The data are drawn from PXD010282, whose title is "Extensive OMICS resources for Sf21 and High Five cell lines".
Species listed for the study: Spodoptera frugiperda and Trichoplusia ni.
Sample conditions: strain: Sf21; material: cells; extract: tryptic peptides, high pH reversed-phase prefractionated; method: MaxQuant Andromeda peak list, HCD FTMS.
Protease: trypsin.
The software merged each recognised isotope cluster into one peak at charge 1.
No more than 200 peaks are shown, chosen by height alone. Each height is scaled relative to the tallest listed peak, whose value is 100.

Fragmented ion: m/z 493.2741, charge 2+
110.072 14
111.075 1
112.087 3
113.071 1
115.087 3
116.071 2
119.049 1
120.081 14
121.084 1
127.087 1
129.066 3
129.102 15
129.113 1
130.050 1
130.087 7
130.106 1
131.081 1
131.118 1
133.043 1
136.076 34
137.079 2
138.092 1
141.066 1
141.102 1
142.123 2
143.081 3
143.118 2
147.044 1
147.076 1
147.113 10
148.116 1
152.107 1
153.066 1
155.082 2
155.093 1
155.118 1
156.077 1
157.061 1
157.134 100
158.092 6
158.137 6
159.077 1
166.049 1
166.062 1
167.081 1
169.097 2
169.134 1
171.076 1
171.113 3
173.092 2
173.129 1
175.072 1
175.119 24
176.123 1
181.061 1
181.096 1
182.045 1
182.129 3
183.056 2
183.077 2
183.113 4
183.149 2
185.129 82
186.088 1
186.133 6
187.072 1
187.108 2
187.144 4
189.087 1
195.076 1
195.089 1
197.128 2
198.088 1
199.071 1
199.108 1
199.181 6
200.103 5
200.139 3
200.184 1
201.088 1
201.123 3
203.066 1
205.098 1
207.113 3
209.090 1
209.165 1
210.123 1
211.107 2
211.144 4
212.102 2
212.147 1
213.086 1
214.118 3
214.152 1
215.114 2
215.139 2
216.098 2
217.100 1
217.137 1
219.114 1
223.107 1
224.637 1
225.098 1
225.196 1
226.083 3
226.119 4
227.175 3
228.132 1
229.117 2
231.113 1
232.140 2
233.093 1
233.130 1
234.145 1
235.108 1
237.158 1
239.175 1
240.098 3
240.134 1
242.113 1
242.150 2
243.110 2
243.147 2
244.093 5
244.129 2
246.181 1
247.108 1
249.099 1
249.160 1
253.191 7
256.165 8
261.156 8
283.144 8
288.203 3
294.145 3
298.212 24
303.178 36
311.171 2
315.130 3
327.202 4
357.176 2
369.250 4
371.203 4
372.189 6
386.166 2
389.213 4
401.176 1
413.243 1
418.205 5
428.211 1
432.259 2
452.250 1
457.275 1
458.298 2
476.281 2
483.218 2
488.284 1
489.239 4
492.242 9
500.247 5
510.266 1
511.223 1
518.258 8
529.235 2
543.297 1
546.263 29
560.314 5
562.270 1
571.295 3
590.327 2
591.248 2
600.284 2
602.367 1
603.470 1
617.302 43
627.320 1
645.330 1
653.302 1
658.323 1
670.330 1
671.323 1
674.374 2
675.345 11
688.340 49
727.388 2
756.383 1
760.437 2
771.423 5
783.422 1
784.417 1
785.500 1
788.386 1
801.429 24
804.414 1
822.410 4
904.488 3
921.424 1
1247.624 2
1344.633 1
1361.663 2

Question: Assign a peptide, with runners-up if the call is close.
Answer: ALLAAGADAGR
Confidence: 99%

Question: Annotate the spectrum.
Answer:
112.087	imm(R-NH3)
115.087	internal AA-CO
129.066	internal AG
129.113	imm(R)
143.081	internal AA
157.134	a2
158.092	y1-NH3
158.137	a2 isotope
159.077	internal AD-CO
175.119	y1
176.123	y1 isotope
185.129	b2
186.133	b2 isotope
187.072	internal AD
199.181	internal LL-CO
200.103	internal AAG
200.184	internal LL-CO isotope
215.114	y2-NH3
227.175	internal LL
232.140	y2
244.093	internal GAD
256.165	internal LAA
298.212	b3
303.178	y3
315.130	internal AGAD
369.250	b4
401.176	y4-NH3
418.205	y4
489.239	y5
529.235	y6-NH3
546.263	y6
617.302	y7
670.330	y8-H2O
688.340	y8
801.429	y9

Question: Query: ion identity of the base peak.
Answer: m/z 157.134 corresponds to a2, i.e. the first 2 residues (AL), charge 1+, minus CO.

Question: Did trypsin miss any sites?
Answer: Zero.

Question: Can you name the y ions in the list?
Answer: y1, y2, y3, y4, y5, y6, y7, y8 and y9.

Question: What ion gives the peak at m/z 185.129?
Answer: m/z 185.129 is identified as b2, representing the first 2 residues (AL), charge 1+.